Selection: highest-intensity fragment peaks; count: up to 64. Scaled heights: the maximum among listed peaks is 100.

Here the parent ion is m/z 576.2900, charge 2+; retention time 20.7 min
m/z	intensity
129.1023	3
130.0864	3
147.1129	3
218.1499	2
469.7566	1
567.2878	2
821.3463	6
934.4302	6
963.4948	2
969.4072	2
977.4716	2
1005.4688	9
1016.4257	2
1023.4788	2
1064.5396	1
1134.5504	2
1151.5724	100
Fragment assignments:
147.1129	y1 +K
218.1499	y2 +A
963.4948	y8
1064.5396	y9 +T
821.3463	b7
934.4302	b8 +L
1005.4688	b9 +A
129.1023	y1-H2O
130.0864	y1-NH3
977.4716	a9
567.2878	precursor-H2O++
1151.5724	precursor
Assignment: STMERSELAK
Match probability: 99%
Close rivals: none
Formula: C46H82N14O18S
Calculated monoisotopic mass: 1150.5652 Da
Matched intensity: 95%
Backbone bonds with an ion: 5 of 9
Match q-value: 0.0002
Protein match: Cleavage and polyadenylation specificity factor subunit 1 (CPSF1, Q10570)
Protein positions: 1411-1420
Taxon: Homo sapiens
Observed mass: 1150.565 Da
Residues the ladder does not order: M3-E7

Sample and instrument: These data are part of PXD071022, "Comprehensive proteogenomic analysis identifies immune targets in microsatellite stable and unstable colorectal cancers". This sample is of Homo sapiens origin. Sample details: material: primary tumor tissue (colon); clinical group: colorectal adenocarcinoma; extract: HLA class I peptides (W6/32 immunoprecipitation). The experiment did not involve protease digestion of the sample. Run on Orbitrap Ascend.